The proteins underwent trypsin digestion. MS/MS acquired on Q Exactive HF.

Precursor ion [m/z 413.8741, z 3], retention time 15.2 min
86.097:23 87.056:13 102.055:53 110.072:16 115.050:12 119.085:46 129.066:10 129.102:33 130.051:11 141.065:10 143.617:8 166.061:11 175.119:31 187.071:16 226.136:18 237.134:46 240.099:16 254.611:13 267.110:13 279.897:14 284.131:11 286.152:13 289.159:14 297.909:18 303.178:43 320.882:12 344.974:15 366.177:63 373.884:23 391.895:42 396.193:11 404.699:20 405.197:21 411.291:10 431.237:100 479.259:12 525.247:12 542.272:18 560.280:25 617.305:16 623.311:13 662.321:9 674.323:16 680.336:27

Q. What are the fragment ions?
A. y_1 +R (175.119), y_2 +Q (303.178), y_3 +Q (431.237), y_4 +E (560.280), y_5 +G (617.305), y_6 +G (674.323), b_2 +VH (237.134), b_3 +E (366.177), b_4 +L (479.259), b_6 +SG (623.311), b_7 +G (680.336), b_8++ +E (405.197), y_2-NH3 (286.152), y_4-H2O (542.272), b_7-H2O (662.321), b_8-H2O++ (396.193), internal GG-CO (87.056), internal GG (115.050), internal GE (187.071), internal HE (267.110), L/I immonium (86.097), E immonium (102.055), H immonium (110.072)

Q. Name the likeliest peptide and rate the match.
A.
* VHELSGGEQQR (99%)

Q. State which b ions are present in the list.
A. b2, b3, b4, b6, b7 and b8.

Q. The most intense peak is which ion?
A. The peak at m/z 431.237 belongs to y_3, i.e. the last 3 residues (QQR), charge 1+.

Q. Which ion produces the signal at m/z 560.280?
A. The ion observed at m/z 560.280 is y_4. It represents the last 4 residues (EQQR), charge 1+.